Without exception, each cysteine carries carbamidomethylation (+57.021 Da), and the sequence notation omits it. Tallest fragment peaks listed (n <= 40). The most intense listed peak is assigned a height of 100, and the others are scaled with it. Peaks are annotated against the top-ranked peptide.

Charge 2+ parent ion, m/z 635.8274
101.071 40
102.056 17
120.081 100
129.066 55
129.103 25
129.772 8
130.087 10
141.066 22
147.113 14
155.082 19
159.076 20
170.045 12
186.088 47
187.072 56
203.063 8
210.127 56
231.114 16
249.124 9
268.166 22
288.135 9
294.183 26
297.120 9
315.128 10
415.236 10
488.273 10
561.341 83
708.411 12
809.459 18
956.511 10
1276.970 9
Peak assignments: y1 +K 147.113 | y2 +F 294.183 | y5 +PGL 561.341 | y6 +F 708.411 | y7 +T 809.459 | b2 +GA 129.066 | b3 +G 186.088 | b4 +E 315.128 | y1-18 129.103 | y1-17 130.087 | b4-18 297.120 | a2 101.071 | PG internal 155.082 | GE-28 internal 159.076 | GE internal 187.072 | FT-18 internal 231.114 | FT internal 249.124 | PGL internal 268.166 | FPGL internal 415.236 | imm. E 102.056 | imm. F 120.081
First choice: GAGEFTFPGLFK
Probability: 99%
Modified residues: none; Theoretical neutral mass: 1269.6394 Da; Measured neutral mass: 1269.640 Da

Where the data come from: Taxonomy: Cupriavidus necator H16. Promoter pull-down assays with crude protein extracts of a Ralstonia eutropha (Cupriavidus necator) H16-derived PHA copolymer-producing strain were used to find putative transcriptional regulators of the phasin gene phaP1 and the depolymerase genes phaZ3 and phaZ5. Extracts came from the growth phase (24 h, basal PHA) and the PHA-accumulation phase (72 h) on canola oil. Sample conditions: strain: Re2058/pCB113 (derived from H16); material: promoter pull-down eluate from crude protein extract; medium: mineral salts medium with canola oil and urea; treatment: promoter DNA pull-down. Digestion: trypsin. The instrument used was Q Exactive HF. Fragment peaks have been charge-reduced to 1+ wherever their charge could be determined.